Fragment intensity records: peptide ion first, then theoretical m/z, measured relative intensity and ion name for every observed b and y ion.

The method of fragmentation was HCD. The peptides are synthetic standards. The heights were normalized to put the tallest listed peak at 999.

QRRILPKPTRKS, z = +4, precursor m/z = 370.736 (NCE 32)
(106.050,47)(y1) (221.138,362)(b3++) (234.145,50)(y2) (277.680,292)(b4++) (294.677,174)(y5++)
(330.550,49)(b8+++) (334.222,916)(b5++) (382.748,225)(b6++) (390.246,95)(y3) (416.267,64)(b10+++)
(441.268,73)(b3) (446.796,564)(b7++) (491.294,550)(y4) (554.352,58)(b4) (588.346,999)(y5)

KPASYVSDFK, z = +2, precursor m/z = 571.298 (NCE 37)
(147.113,462)(y1) (226.155,123)(b2) (294.181,999)(y2) (297.192,72)(b3) (367.198,15)(b7++)
(384.224,41)(b4) (409.208,101)(y3) (496.240,382)(y4) (498.245,35)(b9++) (507.251,99)(y9++)
(547.287,94)(b5) (595.309,193)(y5) (646.356,79)(b6) (733.388,29)(b7) (758.372,134)(y6)
(845.404,343)(y7) (848.415,243)(b8) (916.441,343)(y8) (995.483,73)(b9) (1013.494,504)(y9)

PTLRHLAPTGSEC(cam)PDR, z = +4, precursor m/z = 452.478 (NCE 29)
(175.119,341)(y1) (194.103,130)(y3++) (199.108,132)(b2) (274.118,79)(y4++) (290.146,85)(y2)
(303.180,59)(b5++) (359.722,46)(b6++) (387.199,999)(y3) (395.240,251)(b7++) (443.767,28)(b8++)
(468.293,12)(b4) (494.290,48)(b9++) (522.801,95)(b10++) (547.229,299)(y4) (566.317,99)(b11++)
(605.352,56)(b5) (630.838,99)(b12++) (676.272,42)(y5) (718.436,113)(b6) (789.473,474)(b7)

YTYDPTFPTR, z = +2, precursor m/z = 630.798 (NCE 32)
(175.119,29)(y1) (265.118,204)(b2) (276.167,6)(y2) (359.698,130)(y6++) (373.219,106)(y3)
(417.211,7)(y7++) (428.182,4)(b3) (520.288,58)(y4) (543.209,36)(b4) (621.336,55)(y5)
(718.388,999)(y6) (833.415,174)(y7) (996.479,265)(y8) (1097.526,75)(y9)

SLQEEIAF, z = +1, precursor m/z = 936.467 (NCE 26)
(166.086,8)(y1) (201.123,57)(b2) (237.123,32)(y2) (329.182,220)(b3) (350.207,14)(y3)
(458.225,290)(b4) (479.250,24)(y4) (587.267,999)(b5) (608.293,31)(y5) (700.351,547)(b6)
(736.351,71)(y6) (771.388,304)(b7)

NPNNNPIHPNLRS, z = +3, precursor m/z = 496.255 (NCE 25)
(106.050,65)(y1) (212.103,126)(b2) (293.669,227)(y5++) (326.146,56)(b3) (362.198,262)(y6++)
(375.235,11)(y3) (418.741,79)(y7++) (440.189,47)(b4) (451.217,72)(b8++) (467.267,999)(y8++)
(489.278,19)(y4) (524.288,198)(y9++) (554.232,68)(b5) (581.310,350)(y10++) (586.331,537)(y5)
(638.331,341)(y11++) (686.858,115)(y12++) (723.390,178)(y6) (764.369,43)(b7) (901.427,10)(b8)
(933.526,25)(y8)

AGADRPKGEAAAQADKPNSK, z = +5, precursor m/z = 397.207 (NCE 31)
(129.066,365)(b2) (147.113,96)(y1) (200.103,182)(b3) (234.145,333)(y2) (287.171,112)(y5++)
(344.685,83)(y6++) (348.188,162)(y3) (348.693,116)(b7++) (380.203,399)(y7++) (441.725,373)(b9++)
(445.241,999)(y4) (471.231,162)(b5) (477.244,527)(b10++) (479.751,76)(y9++) (512.762,337)(b11++)
(513.262,148)(b16+++) (573.336,244)(y5) (696.379,152)(b7) (753.400,67)(b8) (759.400,161)(y7)
(882.443,253)(b9) (953.480,218)(b10)

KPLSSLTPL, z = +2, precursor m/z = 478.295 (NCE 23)
(132.102,27)(y1) (226.155,8)(b2) (229.155,999)(y2) (330.202,41)(y3) (339.239,9)(b3)
(364.221,11)(b7++) (412.747,37)(b8++) (426.271,7)(b4) (626.387,68)(b6) (727.435,990)(b7)

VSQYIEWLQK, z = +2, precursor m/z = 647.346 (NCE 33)
(147.113,283)(y1) (187.108,274)(b2) (275.171,502)(y2) (315.166,235)(b3) (388.255,592)(y3)
(408.734,33)(y6++) (478.230,170)(b4) (490.266,5)(y7++) (554.295,11)(y8++) (574.335,869)(y4)
(591.314,27)(b5) (597.811,9)(y9++) (703.377,985)(y5) (720.356,62)(b6) (816.461,885)(y6)
(906.436,18)(b7) (979.525,999)(y7) (1019.520,7)(b8) (1107.583,139)(y8) (1194.615,239)(y9)